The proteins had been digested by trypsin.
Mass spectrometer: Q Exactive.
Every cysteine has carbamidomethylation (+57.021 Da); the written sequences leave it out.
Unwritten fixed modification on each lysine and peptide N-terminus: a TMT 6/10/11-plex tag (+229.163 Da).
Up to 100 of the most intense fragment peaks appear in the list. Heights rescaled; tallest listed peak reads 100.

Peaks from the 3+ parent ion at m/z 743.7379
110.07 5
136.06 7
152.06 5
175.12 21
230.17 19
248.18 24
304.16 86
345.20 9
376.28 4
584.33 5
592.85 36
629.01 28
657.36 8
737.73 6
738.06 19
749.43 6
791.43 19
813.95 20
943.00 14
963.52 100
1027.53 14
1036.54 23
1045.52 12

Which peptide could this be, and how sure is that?
DKRNPDELAEALDER (very high)

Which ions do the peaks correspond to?
y1	175.12
tag ion	230.17
y2	304.16
b1	345.20
b6-NH3(2+)	584.33
b6(2+)	592.85
y14(3+)	629.01
b7(2+)	657.36
prec-H2O(3+)	737.73
prec-NH3(3+)	738.06
b9(2+)	749.43
b10(2+)	813.95
y14(2+)	943.00
b13(2+)	963.52
y9	1045.52